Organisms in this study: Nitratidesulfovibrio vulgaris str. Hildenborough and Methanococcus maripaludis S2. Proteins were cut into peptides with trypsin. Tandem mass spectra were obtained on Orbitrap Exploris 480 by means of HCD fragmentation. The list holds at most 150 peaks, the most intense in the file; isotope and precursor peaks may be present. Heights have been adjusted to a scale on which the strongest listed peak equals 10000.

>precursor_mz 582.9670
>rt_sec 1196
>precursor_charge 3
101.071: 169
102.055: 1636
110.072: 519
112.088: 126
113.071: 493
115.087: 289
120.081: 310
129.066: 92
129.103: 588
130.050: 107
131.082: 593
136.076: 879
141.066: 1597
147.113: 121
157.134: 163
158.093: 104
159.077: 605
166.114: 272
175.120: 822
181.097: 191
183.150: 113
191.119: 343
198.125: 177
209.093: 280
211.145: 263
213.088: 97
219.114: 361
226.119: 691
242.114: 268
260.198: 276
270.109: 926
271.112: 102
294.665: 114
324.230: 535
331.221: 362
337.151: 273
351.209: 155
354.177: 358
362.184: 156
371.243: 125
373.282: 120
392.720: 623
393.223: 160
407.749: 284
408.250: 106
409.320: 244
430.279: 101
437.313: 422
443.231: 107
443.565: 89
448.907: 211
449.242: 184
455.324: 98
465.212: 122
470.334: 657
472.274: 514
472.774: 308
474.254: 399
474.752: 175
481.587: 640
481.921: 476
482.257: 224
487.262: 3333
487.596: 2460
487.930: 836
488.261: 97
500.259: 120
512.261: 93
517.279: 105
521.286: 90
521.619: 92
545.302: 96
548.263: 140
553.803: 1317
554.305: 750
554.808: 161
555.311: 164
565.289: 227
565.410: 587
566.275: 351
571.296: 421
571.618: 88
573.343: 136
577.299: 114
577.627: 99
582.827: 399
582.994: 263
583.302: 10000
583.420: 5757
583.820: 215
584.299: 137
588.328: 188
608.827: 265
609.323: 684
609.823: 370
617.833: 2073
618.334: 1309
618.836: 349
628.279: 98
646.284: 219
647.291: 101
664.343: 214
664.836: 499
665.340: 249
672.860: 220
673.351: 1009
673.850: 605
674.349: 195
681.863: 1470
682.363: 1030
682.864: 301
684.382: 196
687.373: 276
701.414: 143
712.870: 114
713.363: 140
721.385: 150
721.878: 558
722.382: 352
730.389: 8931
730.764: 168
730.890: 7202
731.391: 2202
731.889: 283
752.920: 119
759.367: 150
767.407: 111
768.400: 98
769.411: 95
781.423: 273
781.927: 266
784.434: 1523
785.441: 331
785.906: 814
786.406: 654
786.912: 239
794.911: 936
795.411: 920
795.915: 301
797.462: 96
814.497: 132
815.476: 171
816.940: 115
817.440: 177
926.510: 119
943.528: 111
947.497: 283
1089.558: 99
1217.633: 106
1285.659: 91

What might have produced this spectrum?
1. GTEPQQYEIIAGERR | 0.99

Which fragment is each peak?
730.389 [y12++], 730.890 [y12++ iso1], 487.262 [y12+++], 487.596 [y12+++ iso1], 731.391 [y12++ iso2], 617.833 [y10++], 102.055 [E immonium], 141.066 [b2-H2O], 681.863 [y11++], 553.803 [y9++], 618.334 [y10++ iso1], 682.363 [y11++ iso1], 673.351 [y11-NH3++], 794.911 [y13++], 270.109 [b3-H2O], 795.411 [y13++ iso1], 136.076 [Y immonium], 487.930 [y12+++ iso2], 175.120 [y1], 785.906 [y13-H2O++], 554.305 [y9++ iso1], 226.119 [int. PQ], 609.323 [y10-NH3++], 786.406 [y13-H2O++ iso1], 159.077 [b2], 673.850 [y11-NH3++ iso1], 131.082 [a2], 721.878 [y12-NH3++], 472.274 [y8++], 571.296 [y5-NH3], 609.823 [y10-NH3++ iso1], 331.221 [y2], 354.177 [int. PQQ], 722.382 [y12-NH3++ iso1], 618.836 [y10++ iso2], 472.774 [y8++ iso1], 682.864 [y11++ iso2], 795.915 [y13++ iso2], 407.749 [y7++], 731.889 [y12++ iso3], 166.114 [y2++], 608.827 [y10-H2O++], 786.912 [y13-H2O++ iso2], 672.860 [y11-H2O++], 646.284 [int. PQQYE], 684.382 [y6-NH3], 674.349 [y11-NH3++ iso2], 588.328 [y5], 198.125 [int. PQ-CO], 101.071 [Q immonium], 555.311 [y9++ iso3], 554.808 [y9++ iso2], 351.209 [y6++], 759.367 [int. PQQYEI], 721.385 [y12-H2O++], 701.414 [y6], 814.497 [y7], 112.088 [R-NH3 immonium], 500.259 [y4-NH3], 926.510 [y8-NH3], 294.665 [y5++], 943.528 [y8], 1217.633 [y10-NH3], 408.250 [y7++ iso1], 158.093 [y1-NH3], 271.112 [b3-H2O iso1], 647.291 [int. PQQYE iso1], 488.261 [y12+++ iso3], 797.462 [y7-NH3], 129.066 [int. AG]